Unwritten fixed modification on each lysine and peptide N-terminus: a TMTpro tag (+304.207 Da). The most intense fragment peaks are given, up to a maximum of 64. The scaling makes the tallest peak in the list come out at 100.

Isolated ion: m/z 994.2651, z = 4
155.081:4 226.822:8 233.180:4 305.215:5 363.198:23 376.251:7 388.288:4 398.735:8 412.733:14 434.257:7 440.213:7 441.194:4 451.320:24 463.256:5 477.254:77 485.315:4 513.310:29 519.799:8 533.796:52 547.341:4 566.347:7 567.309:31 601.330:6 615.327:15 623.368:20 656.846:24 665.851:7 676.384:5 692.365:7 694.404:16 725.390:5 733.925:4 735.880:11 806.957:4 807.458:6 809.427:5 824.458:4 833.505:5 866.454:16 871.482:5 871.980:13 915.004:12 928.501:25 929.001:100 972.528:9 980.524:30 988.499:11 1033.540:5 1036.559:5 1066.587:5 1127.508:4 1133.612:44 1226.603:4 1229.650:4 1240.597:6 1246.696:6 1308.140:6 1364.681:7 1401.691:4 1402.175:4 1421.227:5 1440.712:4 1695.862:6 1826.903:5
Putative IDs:
  AHPDVELYTASIDQGLNEHGYIIPGLGDAGDK | high
Precursor error: -1.0 ppm
Explained intensity: 62%
Backbone bonds with an ion: 19 of 31
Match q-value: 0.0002
Neutral mass: 3973.031 Da
Residues whose order the peaks leave open: P3-D4, A10-G20, G25-L26
Assignments:
155.08 internal-PG
305.22 cleaved tag
363.20 b4²⁺
376.25 b1
412.73 b5²⁺
440.21 internal-PGLGD
441.19 internal-PDVE
451.32 y1
477.25 b6²⁺
485.32 a2
513.31 b2
533.80 b7²⁺
566.35 y2
567.31 y9²⁺
615.33 b8²⁺
623.37 y3
656.85 b9-H2O²⁺
665.85 b9²⁺
692.37 b10-H2O²⁺
694.40 y4
725.39 b4
735.88 b11-H2O²⁺
809.43 y5
824.46 b5
866.45 y6
1036.56 y8
1066.59 b7
1133.61 y9
1226.60 b20²⁺
1229.65 b8
1246.70 y10
1308.14 b21²⁺
1364.68 b22²⁺
1421.23 b23²⁺
1695.86 b30-H2O²⁺

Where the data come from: Protease: trypsin. Instrument | Orbitrap Fusion Lumos.